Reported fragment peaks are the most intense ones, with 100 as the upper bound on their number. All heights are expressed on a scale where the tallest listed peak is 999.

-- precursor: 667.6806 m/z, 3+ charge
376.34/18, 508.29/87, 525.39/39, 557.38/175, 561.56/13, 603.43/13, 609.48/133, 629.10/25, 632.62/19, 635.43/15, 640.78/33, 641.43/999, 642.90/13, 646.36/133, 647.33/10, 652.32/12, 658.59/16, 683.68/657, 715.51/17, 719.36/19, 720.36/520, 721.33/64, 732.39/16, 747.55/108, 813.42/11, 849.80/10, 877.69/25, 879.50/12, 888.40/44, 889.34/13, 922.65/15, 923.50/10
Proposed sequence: [TMT6plex]-YDPDPAPHM[Oxidation]ENLK[TMT6plex] (confident, 99%)
PTMs: a TMT 6/10/11-plex tag on the N-terminus, oxidation on M9 and a TMT 6/10/11-plex tag on K13
Chemical formula: C83[13C]8H139N19[15N]2O27S
Theoretical neutral mass: 2000.0079 Da
Backbone bonds with an ion: 3 of 12
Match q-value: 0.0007
Species: Homo sapiens
Residues whose order the peaks leave open: Y1-D2, P3-D4, P5-A6, P7-K13
Labelled peaks: 508.29 -> b2 | 557.38 -> y7^2 | 641.43 -> y9^2 | 720.36 -> b4 | 721.33 -> b4 M+1 | 747.55 -> y11^2 | 888.40 -> b6 | 889.34 -> b6 M+1

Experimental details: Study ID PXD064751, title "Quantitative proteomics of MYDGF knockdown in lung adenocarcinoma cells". The sample originates from Homo sapiens. Enzymatic digestion was performed using trypsin. Note that the data were acquired on Orbitrap Fusion Lumos with CID fragmentation. Fragment masses are of low resolution, good to about 0.5 m/z.